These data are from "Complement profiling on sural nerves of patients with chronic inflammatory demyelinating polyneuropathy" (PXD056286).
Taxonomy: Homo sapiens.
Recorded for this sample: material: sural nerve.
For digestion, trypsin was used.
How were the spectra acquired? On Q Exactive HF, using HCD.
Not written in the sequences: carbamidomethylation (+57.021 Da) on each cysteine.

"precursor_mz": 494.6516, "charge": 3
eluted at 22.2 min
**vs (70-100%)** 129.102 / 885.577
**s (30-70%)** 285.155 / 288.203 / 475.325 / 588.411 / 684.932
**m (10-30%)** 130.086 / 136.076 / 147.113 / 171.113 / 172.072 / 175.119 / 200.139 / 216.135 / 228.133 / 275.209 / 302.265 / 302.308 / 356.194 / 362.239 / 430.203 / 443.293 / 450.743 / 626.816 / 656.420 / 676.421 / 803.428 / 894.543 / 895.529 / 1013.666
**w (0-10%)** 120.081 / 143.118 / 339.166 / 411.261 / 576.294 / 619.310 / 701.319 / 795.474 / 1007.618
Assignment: LGNLAKPTVIISKK
ID confidence: confident, 98%
Modified residues: none
Elemental formula: C68H124N18O18
Calculated mass: 1480.9341 Da
Precursor error: -0.8 ppm
Matched intensity: 77%
Backbone bonds with an ion: 11 of 13
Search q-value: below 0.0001
Protein: Myelin P2 protein (PMP2, P02689)
Species: Homo sapiens
Measured neutral mass: 1480.933 Da
Order not shown by the fragments: L4-A5, P7-T8
Fragment ions: 129.102 (y(1)-H2O), 885.577 (y(8)), 684.932 (y(13)++), 285.155 (b(3)), 588.411 (y(5)), 475.325 (y(4)), 362.239 (y(3)), 147.113 (y(1)), 171.113 (b(2)), 200.139 (internal AK), 216.135 (internal SK), 894.543 (b(9)), 656.420 (y(12)++), 130.086 (y(1)-NH3), 443.293 (y(8)++), 356.194 (internal GNLA), 228.133 (internal NL), 172.072 (internal GN), 676.421 (b(7)-H2O), 275.209 (y(2)), 1013.666 (y(9)), 1007.618 (b(10)), 143.118 (a(2)), 795.474 (b(8)), 411.261 (internal PTVI)